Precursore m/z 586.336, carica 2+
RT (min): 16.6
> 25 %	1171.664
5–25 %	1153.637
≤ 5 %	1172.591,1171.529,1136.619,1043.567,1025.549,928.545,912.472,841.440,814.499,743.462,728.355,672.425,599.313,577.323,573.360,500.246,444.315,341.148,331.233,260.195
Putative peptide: KDNAAVEIAIK 99%
Mods: none; Molecular formula: C51H90N14O17; Theoretical neutral mass: 1170.6608 Da; Explained intensity: 90%; Protein's organism: Akkermansia muciniphila; Observed mass: 1170.657 Da; Stretches of unproven order: none
Ion assignments: y2 +IK (260.195); y3 +A (331.233); y4 +I (444.315); y5 +E (573.360); y6 +V (672.425); y7 +A (743.462); y8 +A (814.499); y9 +N (928.545); y10 +D (1043.567); b5 (500.246); b6 +V (599.313); b7 +E (728.355); b8 +I (841.440); b9 +A (912.472); b10 +I (1025.549); b3-NH3 (341.148); precursor-H2O++ (577.323); precursor (1171.664)

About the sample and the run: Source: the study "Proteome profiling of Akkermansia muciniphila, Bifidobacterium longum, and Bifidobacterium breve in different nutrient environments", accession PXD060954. Taxonomy: Akkermansia muciniphila ATCC BAA-835. The protease here was trypsin. The experiment used timsTOF Pro as its mass spectrometer.